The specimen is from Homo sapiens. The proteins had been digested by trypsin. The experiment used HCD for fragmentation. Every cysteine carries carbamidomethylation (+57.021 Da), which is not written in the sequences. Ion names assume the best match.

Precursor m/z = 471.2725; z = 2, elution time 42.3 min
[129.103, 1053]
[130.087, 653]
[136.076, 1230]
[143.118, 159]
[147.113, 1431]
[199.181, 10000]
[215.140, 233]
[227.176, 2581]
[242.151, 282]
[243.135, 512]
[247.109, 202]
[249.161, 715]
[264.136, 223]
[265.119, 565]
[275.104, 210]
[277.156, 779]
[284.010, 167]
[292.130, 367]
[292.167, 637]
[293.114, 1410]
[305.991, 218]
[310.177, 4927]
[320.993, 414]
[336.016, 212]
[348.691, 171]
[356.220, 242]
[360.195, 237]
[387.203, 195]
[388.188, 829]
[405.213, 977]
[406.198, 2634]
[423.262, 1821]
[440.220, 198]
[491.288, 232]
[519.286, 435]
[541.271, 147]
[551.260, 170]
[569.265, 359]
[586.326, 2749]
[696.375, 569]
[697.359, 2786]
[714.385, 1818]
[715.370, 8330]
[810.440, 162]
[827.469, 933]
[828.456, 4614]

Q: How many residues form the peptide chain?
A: A total of 7 residues.

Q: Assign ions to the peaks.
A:
129.103,y1-H2O
130.087,y1-NH3
136.076,imm. Y
147.113,y1
199.181,a2
215.140,int(LQ(+0.98)-CO)
227.176,b2
243.135,int(LQ(+0.98))
249.161,int(YL-CO)
265.119,int(Q(+0.98)Y-CO)
277.156,int(YL)
292.167,y2-H2O
293.114,int(Q(+0.98)Y)
310.177,y2
356.220,b3
406.198,int(LQ(+0.98)Y)
423.262,y3
440.220,int(YLY)
491.288,a4
519.286,b4
569.265,int(Q(+0.98)YLY)
586.326,y4
715.370,y5
828.456,y6

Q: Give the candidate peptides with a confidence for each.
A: LLQ(+0.98)YLYK
Posterior probability: 0.99

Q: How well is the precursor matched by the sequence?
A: By calculation the m/z is 471.2708, which means an error of +3.7 ppm.

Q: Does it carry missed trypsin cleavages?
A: Zero.

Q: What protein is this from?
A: Heat shock 70 kDa protein 13 (HSPA13, P48723), residues 263 to 269.

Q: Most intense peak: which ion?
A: m/z: 199.181 | Ion: a2 | Description: the first 2 residues (LL), charge 1+, minus CO